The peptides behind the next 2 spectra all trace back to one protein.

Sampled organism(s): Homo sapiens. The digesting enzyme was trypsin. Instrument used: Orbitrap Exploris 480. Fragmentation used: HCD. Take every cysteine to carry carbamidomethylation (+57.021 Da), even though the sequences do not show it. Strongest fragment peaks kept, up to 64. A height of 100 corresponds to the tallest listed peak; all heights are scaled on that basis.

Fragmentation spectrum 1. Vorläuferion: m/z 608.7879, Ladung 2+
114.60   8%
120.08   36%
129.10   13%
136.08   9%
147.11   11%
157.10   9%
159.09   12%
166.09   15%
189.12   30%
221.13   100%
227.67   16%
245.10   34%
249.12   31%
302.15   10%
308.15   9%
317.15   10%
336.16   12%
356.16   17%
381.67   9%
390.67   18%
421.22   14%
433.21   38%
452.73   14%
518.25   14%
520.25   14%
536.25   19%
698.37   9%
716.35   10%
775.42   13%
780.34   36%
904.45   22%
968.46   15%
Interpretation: TFPGFFSPM(ox)LG (confidence 85%); alternatively TFPGFFSP(ox)MLG (confidence 10%)
Localization is not certain.
Fragment annotation, taking the likeliest candidate: imm(F) 120.08; y2 189.12; a2 221.13; int PM(ox) 245.10; b2 249.12; int FPG 302.15; y3 336.16; y4 433.21; y5 520.25; int PGFFS 536.25; y9-CH4SO 904.45; y9 968.46

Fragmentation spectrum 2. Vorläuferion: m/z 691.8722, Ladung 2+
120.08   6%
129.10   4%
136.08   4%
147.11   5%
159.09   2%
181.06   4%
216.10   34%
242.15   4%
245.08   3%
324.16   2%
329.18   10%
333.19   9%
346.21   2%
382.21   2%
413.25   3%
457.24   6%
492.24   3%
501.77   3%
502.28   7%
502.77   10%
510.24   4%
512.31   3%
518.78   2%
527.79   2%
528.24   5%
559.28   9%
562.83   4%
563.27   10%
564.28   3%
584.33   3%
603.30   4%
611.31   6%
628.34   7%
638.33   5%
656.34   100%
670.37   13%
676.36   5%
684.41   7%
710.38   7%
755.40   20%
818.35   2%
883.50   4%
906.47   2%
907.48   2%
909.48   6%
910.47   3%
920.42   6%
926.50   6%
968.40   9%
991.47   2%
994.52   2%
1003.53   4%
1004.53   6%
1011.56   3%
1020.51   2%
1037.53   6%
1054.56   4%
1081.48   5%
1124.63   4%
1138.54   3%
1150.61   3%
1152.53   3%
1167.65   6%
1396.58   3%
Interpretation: SQLQK(carb)VPPEWK (confidence 90%)
Fragment annotation: y1-H2O 129.10; y1 147.11; imm(W) 159.09; b2 216.10; int QL 242.15; int PPE 324.16; b3 329.18; y2 333.19; int LQK(carb) 413.25; b4 457.24; int LQK(carb)V 512.31; y8-H2O^2 518.78; y8^2 527.79; y4 559.28; y9^2 584.33; b5-NH3 611.31; b5 628.34; y5-H2O 638.33; y5 656.34; b6-NH3 710.38; y6 755.40; y7-NH3 909.48; y7 926.50; y8-NH3 1037.53; y8 1054.56; y9-NH3 1150.61; y9 1167.65

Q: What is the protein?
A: Fibrinogen alpha chain (FGA, P02671).

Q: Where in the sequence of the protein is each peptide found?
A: SQLQKVPPEWK (239-249), TFPGFFSPMLG (528-538).

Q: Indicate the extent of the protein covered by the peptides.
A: 3% coverage, from 22 of 866 residues.